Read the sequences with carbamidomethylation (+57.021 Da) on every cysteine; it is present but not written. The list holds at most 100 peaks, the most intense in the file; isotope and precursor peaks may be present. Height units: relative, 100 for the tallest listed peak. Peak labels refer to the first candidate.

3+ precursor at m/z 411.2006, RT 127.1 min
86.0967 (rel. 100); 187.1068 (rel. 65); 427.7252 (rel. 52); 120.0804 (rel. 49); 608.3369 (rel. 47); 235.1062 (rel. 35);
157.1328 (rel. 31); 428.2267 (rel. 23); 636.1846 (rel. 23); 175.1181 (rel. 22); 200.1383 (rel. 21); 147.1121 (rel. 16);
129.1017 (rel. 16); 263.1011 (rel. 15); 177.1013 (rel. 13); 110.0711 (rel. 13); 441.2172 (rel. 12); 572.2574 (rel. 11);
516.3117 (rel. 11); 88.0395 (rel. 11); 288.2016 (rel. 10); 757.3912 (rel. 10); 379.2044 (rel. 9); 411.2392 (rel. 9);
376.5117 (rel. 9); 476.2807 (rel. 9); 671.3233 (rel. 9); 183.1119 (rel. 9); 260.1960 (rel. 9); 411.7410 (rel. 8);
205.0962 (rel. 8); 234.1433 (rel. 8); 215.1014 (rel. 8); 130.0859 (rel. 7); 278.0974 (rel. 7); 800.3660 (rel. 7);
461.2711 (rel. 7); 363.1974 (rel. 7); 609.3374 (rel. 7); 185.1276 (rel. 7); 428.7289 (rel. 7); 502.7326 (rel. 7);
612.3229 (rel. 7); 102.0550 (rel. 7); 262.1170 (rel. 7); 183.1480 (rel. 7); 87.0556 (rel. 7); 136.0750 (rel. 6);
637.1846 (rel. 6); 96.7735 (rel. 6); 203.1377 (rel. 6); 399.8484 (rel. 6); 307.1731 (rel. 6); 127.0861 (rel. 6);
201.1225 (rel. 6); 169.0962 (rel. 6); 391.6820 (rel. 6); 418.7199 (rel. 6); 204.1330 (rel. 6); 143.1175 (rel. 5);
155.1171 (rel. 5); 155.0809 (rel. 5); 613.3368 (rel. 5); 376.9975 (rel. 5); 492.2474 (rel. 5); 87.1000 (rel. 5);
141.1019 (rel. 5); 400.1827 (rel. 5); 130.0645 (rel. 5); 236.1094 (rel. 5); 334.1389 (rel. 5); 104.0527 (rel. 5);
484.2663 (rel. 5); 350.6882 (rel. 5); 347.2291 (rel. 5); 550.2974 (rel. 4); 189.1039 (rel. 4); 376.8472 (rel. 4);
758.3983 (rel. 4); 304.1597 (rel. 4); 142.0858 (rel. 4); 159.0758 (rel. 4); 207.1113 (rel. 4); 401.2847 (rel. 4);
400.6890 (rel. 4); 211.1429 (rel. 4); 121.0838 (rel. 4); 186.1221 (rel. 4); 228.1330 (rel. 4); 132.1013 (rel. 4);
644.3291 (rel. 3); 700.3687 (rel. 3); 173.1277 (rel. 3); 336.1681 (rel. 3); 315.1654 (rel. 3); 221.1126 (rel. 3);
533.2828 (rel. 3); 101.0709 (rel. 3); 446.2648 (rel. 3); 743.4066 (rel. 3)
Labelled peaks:
- y1, 175.1181
- y2, 304.1597
- y3, 441.2172
- y3 2+, 221.1126
- y4, 572.2574
- y5, 671.3233
- y5 2+, 336.1681
- y6, 800.3660
- y8 2+, 502.7326
- b2, 228.1330
- y6-H2O 2+, 391.6820
- a1, 87.0556
- a2, 200.1383
- internal GFE, 334.1389
- L/I immonium, 86.0967
- E immonium, 102.0550
- M immonium, 104.0527
- H immonium, 110.0711
- F immonium, 120.0804
- L/I immonium isotope, 87.1000
- F immonium isotope, 121.0838
Candidates:
#1 NIGFEVMHER - 0.90
PTMs: none | Molecular formula: C53H82N16O16S | Precursor error: -1.3 ppm | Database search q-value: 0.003 | Observed mass: 1230.580 Da | Residues the ladder does not order: N1-I2, G3-F4

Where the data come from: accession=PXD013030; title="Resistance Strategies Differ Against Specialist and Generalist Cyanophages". Recorded for this sample: organism: Synechococcus; treatment: cyanophage infection. Digestion: trypsin. Spectra from Q Exactive, fragmentation method HCD.